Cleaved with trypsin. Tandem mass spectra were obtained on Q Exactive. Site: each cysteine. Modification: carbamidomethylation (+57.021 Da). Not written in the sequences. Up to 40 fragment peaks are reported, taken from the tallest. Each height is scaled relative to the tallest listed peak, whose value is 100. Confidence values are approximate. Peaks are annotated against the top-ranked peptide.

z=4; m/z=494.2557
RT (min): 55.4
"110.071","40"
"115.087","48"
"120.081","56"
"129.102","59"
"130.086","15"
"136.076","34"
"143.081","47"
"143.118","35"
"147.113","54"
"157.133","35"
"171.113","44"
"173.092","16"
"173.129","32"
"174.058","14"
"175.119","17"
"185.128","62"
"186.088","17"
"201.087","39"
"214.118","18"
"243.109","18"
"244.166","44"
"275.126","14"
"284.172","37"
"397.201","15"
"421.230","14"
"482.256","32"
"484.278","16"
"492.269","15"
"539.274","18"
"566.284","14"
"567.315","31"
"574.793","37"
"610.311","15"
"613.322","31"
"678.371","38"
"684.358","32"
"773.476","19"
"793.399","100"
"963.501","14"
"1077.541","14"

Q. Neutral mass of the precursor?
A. The expression (m/z − 1.00728) × 4 evaluates to 1972.994 Da.

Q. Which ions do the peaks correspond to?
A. 793.399 y7, 185.128 b2, 129.102 y1-H2O, 147.113 y1, 115.087 internal AA-CO, 143.081 internal AA, 171.113 internal AV, 110.071 immonium H, 201.087 internal AE, 678.371 y6, 284.172 y2, 574.793 y11²⁺, 143.118 internal AV-CO, 157.133 a2, 482.256 y9²⁺, 684.358 b7, 613.322 b6, 214.118 internal AAA, 243.109 internal ANG, 539.274 y10²⁺, 186.088 internal AN, 173.092 internal AE-CO, 484.278 b5, 492.269 y4, 397.201 y7²⁺, 610.311 y12²⁺, 130.086 y1-NH3, 275.126 internal HH, 963.501 y9, 566.284 y11-NH3²⁺, 421.230 y3, 1077.541 y10

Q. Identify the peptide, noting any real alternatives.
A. LAVAEEAAAANGIDSVAHHK
Probability correct: 99%